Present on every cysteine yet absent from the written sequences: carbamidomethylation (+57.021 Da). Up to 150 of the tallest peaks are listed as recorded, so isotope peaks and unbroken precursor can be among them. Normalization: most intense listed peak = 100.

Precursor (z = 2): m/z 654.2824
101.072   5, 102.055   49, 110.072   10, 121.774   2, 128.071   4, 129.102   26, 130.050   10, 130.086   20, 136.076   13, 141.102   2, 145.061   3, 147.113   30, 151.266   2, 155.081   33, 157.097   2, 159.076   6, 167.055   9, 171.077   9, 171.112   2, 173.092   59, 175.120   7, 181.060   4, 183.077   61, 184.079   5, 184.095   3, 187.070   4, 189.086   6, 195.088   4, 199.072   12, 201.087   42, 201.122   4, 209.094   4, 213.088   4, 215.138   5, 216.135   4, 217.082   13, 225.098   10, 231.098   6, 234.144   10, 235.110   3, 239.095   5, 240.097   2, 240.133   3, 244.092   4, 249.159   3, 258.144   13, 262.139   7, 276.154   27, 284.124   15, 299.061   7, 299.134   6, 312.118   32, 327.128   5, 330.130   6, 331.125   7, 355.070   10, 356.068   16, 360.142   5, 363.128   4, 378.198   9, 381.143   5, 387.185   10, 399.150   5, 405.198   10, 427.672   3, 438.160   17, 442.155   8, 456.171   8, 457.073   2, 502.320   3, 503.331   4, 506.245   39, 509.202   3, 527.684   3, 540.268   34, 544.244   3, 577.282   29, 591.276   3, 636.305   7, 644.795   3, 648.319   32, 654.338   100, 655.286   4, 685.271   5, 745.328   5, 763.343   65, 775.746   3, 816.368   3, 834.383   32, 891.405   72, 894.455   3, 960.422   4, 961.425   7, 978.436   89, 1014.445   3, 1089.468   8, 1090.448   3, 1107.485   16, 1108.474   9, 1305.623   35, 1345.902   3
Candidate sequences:
- EAESGADAATEEK | firm, 99%
Calculated monoisotopic mass: 1306.5525 Da
Precursor error: -1.7 ppm
Share of listed intensity explained: 62%
Backbone bonds with an ion: 11 of 12
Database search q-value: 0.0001
Protein: A kinase (PRKA) anchor protein 12b (akap12b, A0A0R4IC31)
Ion assignments: 102.055 a1, 129.102 y1-18, 130.086 y1-17, 145.061 internal SG, 147.113 y1, 159.076 internal AD-28, 173.092 a2, 183.077 b2-18, 184.079 b2-18 M+1, 187.070 internal AD, 189.086 internal ES-28, 199.072 internal ES-18, 201.087 b2, 213.088 internal TE-18, 217.082 internal ES, 231.098 internal TE, 244.092 internal GAD, 258.144 y2-18, 276.154 y2, 312.118 b3-18, 330.130 b3, 331.125 internal SGAD, 360.142 internal TEE, 387.185 y3-18, 399.150 b4-18, 405.198 y3, 456.171 b5-18, 506.245 y4, 577.282 y5, 648.319 y6, 763.343 y7, 816.368 y8-18, 834.383 y8, 891.405 y9, 960.422 y10-18, 978.436 y10, 1089.468 y11-18, 1090.448 y11-17, 1107.485 y11

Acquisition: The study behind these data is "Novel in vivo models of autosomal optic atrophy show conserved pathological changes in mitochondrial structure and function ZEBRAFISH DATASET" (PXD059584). The analysed material came from Danio rerio. Digested with trypsin. MS instrument: Q Exactive. Fragments with a clear isotope pattern were recalculated as singly charged ions.